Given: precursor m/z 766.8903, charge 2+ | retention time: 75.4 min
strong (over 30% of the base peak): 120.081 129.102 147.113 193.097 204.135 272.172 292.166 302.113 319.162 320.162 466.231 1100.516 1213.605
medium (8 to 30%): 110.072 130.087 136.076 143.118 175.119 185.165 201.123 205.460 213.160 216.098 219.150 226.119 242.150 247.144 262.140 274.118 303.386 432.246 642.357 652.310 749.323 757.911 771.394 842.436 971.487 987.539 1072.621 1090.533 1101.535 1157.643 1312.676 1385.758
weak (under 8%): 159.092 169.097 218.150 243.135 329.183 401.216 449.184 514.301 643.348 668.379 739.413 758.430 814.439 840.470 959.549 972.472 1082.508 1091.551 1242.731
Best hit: (+57.02)-YVLEEAEQLEPR
P(correct): 80%
Precursor neutral mass: 1531.766 Da
Fragment ions: 136.076 Y immonium, 175.119 y1, 185.165 internal VL-CO, 193.097 a1, 213.160 internal VL, 242.150 internal QL, 243.135 internal LE, 272.172 y2, 292.166 a2, 320.162 b2, 401.216 y3, 514.301 y4, 642.357 y5, 771.394 y6, 842.436 y7, 971.487 y8, 1082.508 y9-H2O, 1100.516 y9, 1213.605 y10, 1312.676 y11

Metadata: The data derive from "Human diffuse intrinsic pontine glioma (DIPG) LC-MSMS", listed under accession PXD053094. Origin (species): Homo sapiens. Sample details: material: anti-Flag immunoprecipitate from whole-cell lysate; extract: Flag affinity pull-down, SDS-PAGE gel bands. Protease for the digest: trypsin. Fragmentation was carried out by HCD, with Q Exactive HF as the instrument.